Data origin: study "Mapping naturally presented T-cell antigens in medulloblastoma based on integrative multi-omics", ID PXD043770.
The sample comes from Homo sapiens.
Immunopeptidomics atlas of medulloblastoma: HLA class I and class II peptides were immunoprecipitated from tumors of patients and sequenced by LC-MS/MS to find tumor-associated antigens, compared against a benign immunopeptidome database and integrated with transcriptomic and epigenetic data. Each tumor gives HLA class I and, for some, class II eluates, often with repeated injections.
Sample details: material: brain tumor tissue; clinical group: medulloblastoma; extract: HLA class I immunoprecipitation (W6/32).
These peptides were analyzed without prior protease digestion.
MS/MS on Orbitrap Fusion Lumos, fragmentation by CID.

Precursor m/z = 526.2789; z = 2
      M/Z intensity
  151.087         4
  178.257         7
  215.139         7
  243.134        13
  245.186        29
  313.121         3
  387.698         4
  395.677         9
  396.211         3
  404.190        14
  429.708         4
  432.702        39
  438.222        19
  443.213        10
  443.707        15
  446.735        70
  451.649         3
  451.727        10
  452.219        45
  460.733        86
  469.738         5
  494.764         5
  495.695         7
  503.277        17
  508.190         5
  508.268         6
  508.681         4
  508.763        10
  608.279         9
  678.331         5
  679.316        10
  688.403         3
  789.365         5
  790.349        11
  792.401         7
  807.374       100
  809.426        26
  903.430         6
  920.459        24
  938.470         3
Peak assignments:
ion	m/z
a2	215.139
b2	243.134
y2	245.186
b7-NH3++	395.677
b7++	404.190
b8-H2O++	451.727
b8-NH3++	452.219
b8++	460.733
y8++	469.738
b5	608.279
b6	679.316
b7-H2O	789.365
b7-NH3	790.349
y7-NH3	792.401
b7	807.374
y7	809.426
b8-NH3	903.430
b8	920.459
y8	938.470
Possible identities: {"LENNHAQLL": "99%"}
Chemical formula: C45H74N14O15; Calculated monoisotopic mass: 1050.5458 Da; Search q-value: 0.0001; Source protein: Caveolae-associated protein 2 (CAVIN2, O95810); Organism: Homo sapiens; Observed mass: 1050.543 Da; Order taken from the database: N3-H5